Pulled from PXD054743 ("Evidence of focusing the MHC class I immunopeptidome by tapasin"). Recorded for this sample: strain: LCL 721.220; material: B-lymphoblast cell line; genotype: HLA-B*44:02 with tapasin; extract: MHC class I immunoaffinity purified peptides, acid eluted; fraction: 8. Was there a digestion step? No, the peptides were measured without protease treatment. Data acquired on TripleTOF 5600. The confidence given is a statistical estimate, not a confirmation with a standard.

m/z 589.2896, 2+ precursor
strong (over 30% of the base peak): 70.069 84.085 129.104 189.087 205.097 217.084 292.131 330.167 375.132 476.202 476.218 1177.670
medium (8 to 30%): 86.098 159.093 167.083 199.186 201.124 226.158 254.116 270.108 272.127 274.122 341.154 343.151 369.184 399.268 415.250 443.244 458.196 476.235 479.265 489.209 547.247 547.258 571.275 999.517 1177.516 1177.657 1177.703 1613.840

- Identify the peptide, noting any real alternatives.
  SEIISTAPSSW
Est. probability: 99%

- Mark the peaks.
  y1 at 205.097; y2 at 292.131; y4 at 476.218; y5 at 547.247; b2 at 217.084; b3 at 330.167; b4 at 443.244; y2-H2O at 274.122; y4-H2O at 458.196; a2 at 189.087; IS internal at 201.124; PSS-H2O internal at 254.116; PSS internal at 272.127; Imm-L/I at 86.098; Imm-W at 159.093

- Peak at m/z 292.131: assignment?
  The ion at m/z 292.131 is y2, corresponding to the last 2 residues (SW), charge 1+.

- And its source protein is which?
  BCL-6 corepressor (BCOR, Q6W2J9), residues 499 to 509.

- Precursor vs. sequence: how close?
  Error -1.4 ppm vs. calculated m/z 589.2904.

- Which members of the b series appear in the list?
  b2, b3 and b4.